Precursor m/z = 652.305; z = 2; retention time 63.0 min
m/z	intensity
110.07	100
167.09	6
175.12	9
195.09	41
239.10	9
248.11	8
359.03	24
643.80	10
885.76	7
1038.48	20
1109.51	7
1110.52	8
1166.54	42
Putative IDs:
  HGAGESAEQYVR 90%
Mods: none | Molecular formula: C54H82N18O20 | Calculated mass: 1302.5953 Da | Share of listed intensity explained: 86% | Bond coverage: 4 of 11 | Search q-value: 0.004 | From protein: Cuticle collagen dpy-5 (dpy-5, P91285) | Measured neutral mass: 1302.595 Da | Residues whose order the peaks leave open: G4-V11
Marked peaks: 110.07 is immonium H; 1166.54 is y_11; 195.09 is b_2; 1038.48 is y_9; 643.80 is precursor-NH3++; 175.12 is y_1; 248.11 is b_3-H2O; 1110.52 is y_10 iso1; 1109.51 is y_10; 167.09 is a_2

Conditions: Organism of origin: Caenorhabditis elegans. Proteins were subjected to digestion with trypsin. Acquired on Q Exactive HF with HCD.